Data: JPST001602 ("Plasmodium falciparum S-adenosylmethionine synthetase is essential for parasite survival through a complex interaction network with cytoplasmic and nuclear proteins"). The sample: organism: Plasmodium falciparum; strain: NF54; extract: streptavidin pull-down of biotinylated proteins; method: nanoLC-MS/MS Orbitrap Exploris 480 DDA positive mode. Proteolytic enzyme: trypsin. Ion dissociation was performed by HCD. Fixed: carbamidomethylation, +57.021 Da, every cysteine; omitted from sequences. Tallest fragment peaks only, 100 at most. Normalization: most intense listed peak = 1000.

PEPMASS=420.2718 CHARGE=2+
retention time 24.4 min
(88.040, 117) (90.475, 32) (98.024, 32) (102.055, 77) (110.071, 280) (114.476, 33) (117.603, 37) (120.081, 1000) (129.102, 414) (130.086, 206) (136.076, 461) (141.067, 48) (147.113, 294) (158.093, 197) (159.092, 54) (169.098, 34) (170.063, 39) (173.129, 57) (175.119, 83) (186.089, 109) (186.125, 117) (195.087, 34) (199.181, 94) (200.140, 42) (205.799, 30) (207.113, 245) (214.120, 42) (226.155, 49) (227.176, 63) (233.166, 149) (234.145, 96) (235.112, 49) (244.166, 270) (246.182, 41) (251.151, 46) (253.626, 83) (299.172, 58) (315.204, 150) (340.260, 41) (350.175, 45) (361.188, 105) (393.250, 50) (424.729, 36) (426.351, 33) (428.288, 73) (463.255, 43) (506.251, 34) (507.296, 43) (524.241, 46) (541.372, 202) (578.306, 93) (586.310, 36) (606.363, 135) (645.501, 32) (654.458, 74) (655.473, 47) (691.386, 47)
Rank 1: NAIIIAPK 0.99
Modified residues: none
Chemical formula: C39H70N10O10
Calculated monoisotopic mass: 838.5276 Da
Precursor mass error: +1.7 ppm
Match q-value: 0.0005
Identified fragments:
y1-H2O 129.102
y1-NH3 130.086
y1 147.113
a2 158.093
b2 186.089
y2-H2O 226.155
y2 244.166
b3 299.172
y3 315.204
int. III 340.260
y4 428.288
y5 541.372
y6 654.458